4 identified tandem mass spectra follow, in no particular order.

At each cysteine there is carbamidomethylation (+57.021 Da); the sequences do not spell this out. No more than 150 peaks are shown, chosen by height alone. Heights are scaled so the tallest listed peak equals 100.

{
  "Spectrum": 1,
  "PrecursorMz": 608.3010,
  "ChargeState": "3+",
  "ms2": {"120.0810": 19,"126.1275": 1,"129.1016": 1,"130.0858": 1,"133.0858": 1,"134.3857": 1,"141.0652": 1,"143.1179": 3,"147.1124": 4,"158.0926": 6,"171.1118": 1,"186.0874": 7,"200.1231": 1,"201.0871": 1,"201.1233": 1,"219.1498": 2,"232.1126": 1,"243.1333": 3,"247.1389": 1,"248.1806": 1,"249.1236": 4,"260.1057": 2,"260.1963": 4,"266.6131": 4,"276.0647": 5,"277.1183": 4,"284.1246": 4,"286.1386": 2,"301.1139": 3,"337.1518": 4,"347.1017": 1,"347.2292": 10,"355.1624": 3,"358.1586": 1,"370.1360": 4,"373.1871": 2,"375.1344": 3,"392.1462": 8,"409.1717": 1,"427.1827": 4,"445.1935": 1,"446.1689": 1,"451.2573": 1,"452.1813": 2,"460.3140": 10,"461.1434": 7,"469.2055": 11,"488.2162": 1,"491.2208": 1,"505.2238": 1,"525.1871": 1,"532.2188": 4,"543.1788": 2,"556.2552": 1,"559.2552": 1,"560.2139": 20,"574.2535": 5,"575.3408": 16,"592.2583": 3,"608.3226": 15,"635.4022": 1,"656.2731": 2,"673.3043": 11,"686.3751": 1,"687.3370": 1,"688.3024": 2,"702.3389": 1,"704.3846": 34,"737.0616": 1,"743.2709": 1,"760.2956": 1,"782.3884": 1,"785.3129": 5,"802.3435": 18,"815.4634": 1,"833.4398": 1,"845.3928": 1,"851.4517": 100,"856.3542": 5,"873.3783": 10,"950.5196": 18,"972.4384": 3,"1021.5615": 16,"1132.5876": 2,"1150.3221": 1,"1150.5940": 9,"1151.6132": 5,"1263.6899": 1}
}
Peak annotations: 120.08 imm F; 129.10 y1-H2O; 130.09 y1-NH3; 143.12 internal AV-CO; 147.11 y1; 158.09 a2; 171.11 internal AV; 186.09 b2; 201.09 internal EA; 201.12 internal LS; 232.11 internal CV-CO; 243.13 internal IE; 249.12 internal FE-CO; 260.11 internal CV; 260.20 y2; 276.06 internal DC; 277.12 internal FE; 301.11 b3; 347.10 internal ADC; 347.23 y3; 358.16 internal EDL; 375.13 internal DCV; 392.15 internal FED; 445.19 internal EDLS; 446.17 internal ADCV; 460.31 y4; 461.14 b4; 488.22 internal DCVI; 532.22 a5; 543.18 b5-NH3; 560.21 b5; 575.34 y5; 656.27 b6-NH3; 673.30 b6; 686.38 y6-H2O; 704.38 y6; 785.31 b7-NH3; 802.34 b7; 833.44 y7-H2O; 851.45 y7; 856.35 b8-NH3; 873.38 b8; 950.52 y8; 972.44 b9; 1021.56 y9; 1132.59 y10-H2O; 1150.59 y10; 1263.69 y11
Candidates: {"NADCVIEAVFEDLSIK": "99%"}
Elemental formula: C79H127N19O28S | Calculated mass: 1821.8819 Da | From protein: Trifunctional enzyme subunit alpha, mitochondrial (LOC113493488, A0A7E5VG73) | Residues: 438-453 | Organism: Trichoplusia ni | Observed mass: 1821.881 Da

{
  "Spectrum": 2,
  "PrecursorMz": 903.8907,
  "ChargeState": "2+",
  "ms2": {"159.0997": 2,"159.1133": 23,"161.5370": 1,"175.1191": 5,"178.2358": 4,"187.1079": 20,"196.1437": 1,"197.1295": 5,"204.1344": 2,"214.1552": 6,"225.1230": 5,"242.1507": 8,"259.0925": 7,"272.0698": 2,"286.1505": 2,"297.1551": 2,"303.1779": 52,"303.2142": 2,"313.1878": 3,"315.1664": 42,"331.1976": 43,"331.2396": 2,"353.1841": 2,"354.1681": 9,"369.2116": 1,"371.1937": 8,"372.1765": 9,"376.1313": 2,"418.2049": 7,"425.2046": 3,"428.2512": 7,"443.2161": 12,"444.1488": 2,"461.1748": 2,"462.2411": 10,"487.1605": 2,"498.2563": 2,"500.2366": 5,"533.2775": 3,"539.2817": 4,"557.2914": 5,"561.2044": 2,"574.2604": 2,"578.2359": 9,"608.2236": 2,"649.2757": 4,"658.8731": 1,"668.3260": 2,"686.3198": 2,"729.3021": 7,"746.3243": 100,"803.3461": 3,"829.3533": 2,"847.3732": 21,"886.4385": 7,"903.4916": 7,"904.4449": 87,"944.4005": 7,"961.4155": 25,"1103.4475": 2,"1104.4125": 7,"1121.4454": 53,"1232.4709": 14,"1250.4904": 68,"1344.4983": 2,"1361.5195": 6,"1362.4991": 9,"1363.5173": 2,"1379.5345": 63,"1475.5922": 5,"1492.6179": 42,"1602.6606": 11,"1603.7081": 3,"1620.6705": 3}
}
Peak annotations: 159.11 a2; 175.12 y1; 187.11 b2; 214.16 internal QL-CO; 242.15 internal QL; 259.09 internal EE; 286.15 y2-NH3; 297.16 b3-H2O; 303.18 y2; 315.17 b3; 353.18 internal QLE-H2O; 354.17 internal LEE-H2O; 371.19 internal QLE; 372.18 internal LEE; 376.13 internal CNT; 418.20 y3; 428.25 b4; 500.24 internal QLEE; 539.28 b5-H2O; 557.29 b5; 561.20 y4-NH3; 578.24 y4; 649.28 y5; 668.33 b6-H2O; 729.30 y6-NH3; 746.32 y6; 847.37 y7; 961.42 y8; 1104.41 y9-NH3; 1121.45 y9; 1232.47 y10-H2O; 1250.49 y10; 1361.52 y11-H2O; 1362.50 y11-NH3; 1379.53 y11; 1475.59 y12-NH3; 1492.62 y12; 1602.66 y13-H2O; 1620.67 y13
Candidates: {"SVQLEECNTPACDQR": "99%"}
Elemental formula: C70H115N23O29S2 | Calculated mass: 1805.7672 Da | From protein: Tenascin-like isoform X1 (LOC113507201, A0A7E5WYC5) | Residues: 35-49 | Organism: Trichoplusia ni | Observed mass: 1805.767 Da

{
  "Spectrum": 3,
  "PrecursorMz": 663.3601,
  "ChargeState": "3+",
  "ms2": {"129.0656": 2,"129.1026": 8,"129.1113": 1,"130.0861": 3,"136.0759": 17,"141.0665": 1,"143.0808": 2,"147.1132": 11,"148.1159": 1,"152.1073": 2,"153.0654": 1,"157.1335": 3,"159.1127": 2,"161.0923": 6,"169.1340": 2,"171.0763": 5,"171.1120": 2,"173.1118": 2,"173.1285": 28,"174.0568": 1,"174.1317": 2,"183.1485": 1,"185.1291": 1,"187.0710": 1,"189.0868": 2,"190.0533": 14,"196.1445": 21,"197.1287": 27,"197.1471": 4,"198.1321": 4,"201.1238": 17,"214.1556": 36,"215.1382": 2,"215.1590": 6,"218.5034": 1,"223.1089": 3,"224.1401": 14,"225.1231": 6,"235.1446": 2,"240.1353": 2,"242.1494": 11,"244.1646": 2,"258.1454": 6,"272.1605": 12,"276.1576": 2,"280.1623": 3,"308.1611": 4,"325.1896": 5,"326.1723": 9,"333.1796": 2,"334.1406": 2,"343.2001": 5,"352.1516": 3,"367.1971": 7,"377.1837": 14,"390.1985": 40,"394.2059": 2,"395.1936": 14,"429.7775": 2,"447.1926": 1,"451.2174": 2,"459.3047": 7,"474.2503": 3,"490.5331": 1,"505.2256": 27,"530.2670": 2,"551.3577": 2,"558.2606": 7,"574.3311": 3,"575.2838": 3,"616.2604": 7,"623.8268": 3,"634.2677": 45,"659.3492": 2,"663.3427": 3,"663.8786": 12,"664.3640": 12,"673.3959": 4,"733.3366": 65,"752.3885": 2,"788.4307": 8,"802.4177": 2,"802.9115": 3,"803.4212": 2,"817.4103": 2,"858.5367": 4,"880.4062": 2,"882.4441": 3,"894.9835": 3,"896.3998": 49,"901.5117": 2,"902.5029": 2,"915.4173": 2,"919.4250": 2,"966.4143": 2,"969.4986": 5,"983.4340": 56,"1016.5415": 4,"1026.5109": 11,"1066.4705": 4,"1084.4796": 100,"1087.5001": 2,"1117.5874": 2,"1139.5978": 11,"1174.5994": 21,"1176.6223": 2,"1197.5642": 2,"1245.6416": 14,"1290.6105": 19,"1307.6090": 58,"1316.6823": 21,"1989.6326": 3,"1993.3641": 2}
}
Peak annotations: 129.10 y1-H2O; 130.09 y1-NH3; 147.11 y1; 148.12 y1 13C; 173.13 a2; 174.13 a2 13C; 201.12 b2; 244.16 a3; 272.16 b3; 459.30 y4; 574.33 y5; 673.40 y6; 788.43 y7; 802.42 y16++; 901.51 y8; 1016.54 y9; 1117.59 y10; 1174.60 y11; 1245.64 y12; 1316.68 y13
Candidates: {"TVALTSVAAGTDIDVDGVRK": "99%"}
Elemental formula: C84H146N24O31 | Calculated mass: 1987.0586 Da | From protein: Probable serine/threonine-protein kinase tsuA (LOC113497629, A0A7E5VXG7) | Residues: 513-532 | Organism: Trichoplusia ni | Observed mass: 1987.058 Da

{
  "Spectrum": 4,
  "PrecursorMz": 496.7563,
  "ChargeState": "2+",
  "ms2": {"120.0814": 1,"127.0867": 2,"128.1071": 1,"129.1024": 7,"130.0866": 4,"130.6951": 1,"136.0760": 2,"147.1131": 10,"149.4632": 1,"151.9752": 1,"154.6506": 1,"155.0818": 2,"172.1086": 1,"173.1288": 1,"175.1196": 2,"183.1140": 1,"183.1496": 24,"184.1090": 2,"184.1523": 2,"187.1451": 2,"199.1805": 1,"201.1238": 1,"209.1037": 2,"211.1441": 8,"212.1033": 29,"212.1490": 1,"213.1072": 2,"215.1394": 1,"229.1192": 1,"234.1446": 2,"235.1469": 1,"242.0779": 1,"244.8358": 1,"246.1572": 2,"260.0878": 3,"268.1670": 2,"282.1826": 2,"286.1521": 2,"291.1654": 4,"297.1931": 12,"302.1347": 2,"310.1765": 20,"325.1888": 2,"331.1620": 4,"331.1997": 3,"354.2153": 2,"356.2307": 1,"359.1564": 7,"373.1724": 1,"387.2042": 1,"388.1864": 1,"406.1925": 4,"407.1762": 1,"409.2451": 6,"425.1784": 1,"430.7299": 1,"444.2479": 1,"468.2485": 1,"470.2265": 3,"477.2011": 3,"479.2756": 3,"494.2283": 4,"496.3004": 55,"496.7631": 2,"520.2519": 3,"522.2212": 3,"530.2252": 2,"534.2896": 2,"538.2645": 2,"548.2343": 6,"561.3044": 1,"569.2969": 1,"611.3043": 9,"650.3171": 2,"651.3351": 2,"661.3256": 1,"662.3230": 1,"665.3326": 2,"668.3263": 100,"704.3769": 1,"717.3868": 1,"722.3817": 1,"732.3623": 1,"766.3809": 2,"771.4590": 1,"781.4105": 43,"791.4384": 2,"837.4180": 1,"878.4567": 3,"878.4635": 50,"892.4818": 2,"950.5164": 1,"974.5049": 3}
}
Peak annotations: 127.09 internal GP-CO; 129.10 y1-H2O; 130.09 y1-NH3; 136.08 imm Y; 147.11 y1; 155.08 internal GP; 183.15 internal PL-CO; 184.11 a3; 184.15 internal PL-CO 13C; 211.14 internal PL; 212.10 b3; 212.15 internal PL 13C; 213.11 b3 13C; 242.08 internal GSD-H2O; 260.09 internal GSD; 268.17 internal GPL; 297.19 a4; 302.13 internal SDV; 310.18 y2; 325.19 b4; 359.16 internal GSDV; 373.17 internal LGSD; 409.25 y3; 430.73 y8-H2O++; 468.25 y9++; 470.23 internal PLGSD; 569.30 internal PLGSDV; 611.30 y5; 650.32 y6-H2O; 665.33 b8-H2O; 668.33 y6; 781.41 y7; 878.46 y8
Candidates: {"GGPLGSDVYK": "99%"}
Elemental formula: C44H69N11O15 | Calculated mass: 991.4975 Da | From protein: Carbonic anhydrase (LOC113497024, A0A7E5VVF0) | Residues: 80-89 | Organism: Trichoplusia ni | Observed mass: 991.498 Da

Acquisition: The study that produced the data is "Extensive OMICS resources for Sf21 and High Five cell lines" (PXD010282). Species in the dataset: Spodoptera frugiperda and Trichoplusia ni. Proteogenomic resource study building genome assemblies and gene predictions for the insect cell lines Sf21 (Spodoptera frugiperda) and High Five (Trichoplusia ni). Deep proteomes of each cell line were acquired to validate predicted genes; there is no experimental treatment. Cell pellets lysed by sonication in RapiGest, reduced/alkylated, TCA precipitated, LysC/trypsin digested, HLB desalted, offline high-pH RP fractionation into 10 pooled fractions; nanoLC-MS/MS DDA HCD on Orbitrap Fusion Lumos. The protease used was trypsin. Where isotope peaks gave a fragment's charge, it was converted to its singly charged m/z.